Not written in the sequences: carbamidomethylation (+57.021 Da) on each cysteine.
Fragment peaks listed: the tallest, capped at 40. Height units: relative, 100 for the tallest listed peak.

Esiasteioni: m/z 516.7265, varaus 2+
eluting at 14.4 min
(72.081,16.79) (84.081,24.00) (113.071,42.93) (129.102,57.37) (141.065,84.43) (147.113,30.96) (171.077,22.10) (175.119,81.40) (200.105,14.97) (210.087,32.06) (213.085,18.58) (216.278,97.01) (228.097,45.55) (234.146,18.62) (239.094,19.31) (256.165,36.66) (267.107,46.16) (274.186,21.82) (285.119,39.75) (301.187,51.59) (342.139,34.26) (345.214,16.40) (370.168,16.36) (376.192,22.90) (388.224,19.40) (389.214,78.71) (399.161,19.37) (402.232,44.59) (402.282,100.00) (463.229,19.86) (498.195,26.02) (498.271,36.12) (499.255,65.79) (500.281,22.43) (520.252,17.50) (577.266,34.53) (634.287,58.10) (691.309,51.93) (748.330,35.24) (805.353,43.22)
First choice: [+26.0157]-GGSGGGGGGSSGGR
Estimated confidence: 90%
PTMs: an acetaldehyde adduct on the N-terminus
Intensity explained: 45%
Protein match: Keratin, type II cytoskeletal 1 (KRT1, P04264)
Location: 589-602
Stretches of unproven order: G1-G2, S11-G13
Ion assignments:
113.07	a2
141.07	b2
175.12	y1
200.11	a3
210.09	b3-H2O
228.10	b3
267.11	b4-H2O
285.12	b4
342.14	b5
376.19	y4
399.16	b6
463.23	y5
577.27	y7
634.29	y8
691.31	y9
748.33	y10
805.35	y11

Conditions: Derived from Mus musculus. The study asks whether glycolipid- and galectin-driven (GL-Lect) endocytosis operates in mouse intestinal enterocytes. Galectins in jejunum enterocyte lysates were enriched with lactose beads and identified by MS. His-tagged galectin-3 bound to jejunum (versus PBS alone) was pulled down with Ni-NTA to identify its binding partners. Experimental condition: strain: C57BL/6; material: jejunum enterocytes. The digestion used trypsin. Peptides were fragmented with HCD.